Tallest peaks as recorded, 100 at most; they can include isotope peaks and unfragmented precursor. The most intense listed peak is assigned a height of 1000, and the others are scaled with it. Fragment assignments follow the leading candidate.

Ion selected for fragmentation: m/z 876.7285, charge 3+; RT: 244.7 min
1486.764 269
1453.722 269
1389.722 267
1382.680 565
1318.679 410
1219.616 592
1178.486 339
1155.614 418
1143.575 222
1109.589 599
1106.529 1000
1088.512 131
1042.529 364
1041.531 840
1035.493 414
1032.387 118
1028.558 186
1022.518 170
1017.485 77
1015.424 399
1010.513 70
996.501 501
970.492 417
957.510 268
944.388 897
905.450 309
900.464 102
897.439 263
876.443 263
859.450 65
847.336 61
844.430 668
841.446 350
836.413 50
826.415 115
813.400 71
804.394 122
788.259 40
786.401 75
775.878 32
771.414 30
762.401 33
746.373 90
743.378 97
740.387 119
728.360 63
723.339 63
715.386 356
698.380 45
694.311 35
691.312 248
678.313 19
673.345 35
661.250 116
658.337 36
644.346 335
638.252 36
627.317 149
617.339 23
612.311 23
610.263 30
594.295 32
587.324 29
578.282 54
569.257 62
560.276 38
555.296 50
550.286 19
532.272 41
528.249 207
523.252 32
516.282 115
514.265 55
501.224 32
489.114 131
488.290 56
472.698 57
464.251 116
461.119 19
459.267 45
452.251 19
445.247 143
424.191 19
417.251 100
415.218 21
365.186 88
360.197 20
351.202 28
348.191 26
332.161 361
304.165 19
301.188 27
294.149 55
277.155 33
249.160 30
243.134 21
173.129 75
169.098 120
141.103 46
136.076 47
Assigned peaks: Y immonium at 136.076, b4 at 415.218, y7++ at 472.698, y4 at 501.224, y5 at 661.250, y6 at 847.336, y7 at 944.388, y8 at 1015.424, y9 at 1178.486
Peptide candidates:
* VLDSEDVWMVEFYAPWC(+57.02)GHC(+57.02)K, moderate
Observed mass: 2627.164 Da

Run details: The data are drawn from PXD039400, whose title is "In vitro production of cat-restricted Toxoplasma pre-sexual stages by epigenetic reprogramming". Organisms in this study: Homo sapiens and Toxoplasma gondii RH. Experimental condition: strain: RH AP2XII-1 mAID / AP2XI-2 mAID; material: infected human foreskin fibroblast cells; genotype: AP2XII-1 and AP2XI-2 conditional double knockdown (auxin-inducible degron); treatment: indole-3-acetic acid (AP2 depletion); time: 48 h; medium: DMEM with 10% fetal bovine serum. The peptides result from digestion with trypsin. The instrument in this experiment was Q Exactive HF.